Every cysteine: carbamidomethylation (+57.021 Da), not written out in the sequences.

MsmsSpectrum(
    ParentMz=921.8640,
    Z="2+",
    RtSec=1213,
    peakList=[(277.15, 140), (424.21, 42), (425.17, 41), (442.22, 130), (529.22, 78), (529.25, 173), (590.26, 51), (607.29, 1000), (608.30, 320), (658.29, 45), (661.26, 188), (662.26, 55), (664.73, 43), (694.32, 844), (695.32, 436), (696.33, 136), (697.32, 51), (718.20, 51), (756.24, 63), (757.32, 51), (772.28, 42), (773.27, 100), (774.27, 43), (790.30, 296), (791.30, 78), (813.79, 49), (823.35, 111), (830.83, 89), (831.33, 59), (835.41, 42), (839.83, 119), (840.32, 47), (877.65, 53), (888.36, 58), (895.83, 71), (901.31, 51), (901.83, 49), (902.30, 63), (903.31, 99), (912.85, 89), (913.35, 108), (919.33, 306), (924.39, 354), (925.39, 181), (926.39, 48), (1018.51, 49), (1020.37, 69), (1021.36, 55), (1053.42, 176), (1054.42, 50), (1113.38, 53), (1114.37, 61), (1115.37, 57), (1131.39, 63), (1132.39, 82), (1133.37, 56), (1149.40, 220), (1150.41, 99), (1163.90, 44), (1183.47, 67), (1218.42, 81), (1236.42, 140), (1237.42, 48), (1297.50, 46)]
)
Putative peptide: SDETNNEETESPSQEF
Chance of being right: 0.90
Other candidates: n/a
Modified residues: none; Molecular formula: C73H107N19O37; Calculated mass: 1841.7075 Da; Mass error: +3.2 ppm; Cleavages seen: 6 of 15; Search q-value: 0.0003; Protein: Microtubule-associated protein 1B (MAP1B, P46821); Protein positions: 1144-1159; Species: Homo sapiens; Neutral mass: 1841.713 Da
Ion assignments:
607.29 y5
694.32 y6
823.35 y7
924.39 y8
1053.42 y9
661.26 b6
790.30 b7
919.33 b8
1020.37 b9
1149.40 b10
1236.42 b11
277.15 y2-H2O
590.26 y5-NH3
529.25 b5-H2O
772.28 b7-H2O
773.27 b7-NH3
901.31 b8-H2O
902.30 b8-NH3
1131.39 b10-H2O
1132.39 b10-NH3
1218.42 b11-H2O
912.85 precursor-H2O 2+
608.30 y5 isotope
662.26 b6 isotope
695.32 y6 isotope
774.27 b7-NH3 isotope
791.30 b7 isotope
925.39 y8 isotope
1021.36 b9 isotope
1054.42 y9 isotope
1133.37 b10-NH3 isotope
1150.41 b10 isotope
1237.42 b11 isotope

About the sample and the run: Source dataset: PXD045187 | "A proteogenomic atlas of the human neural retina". Taxonomy: Homo sapiens. Peptides were produced with chymotrypsin as the protease. Tandem mass spectra were obtained on timsTOF Pro 2. Fragment tolerance: 0.5 m/z.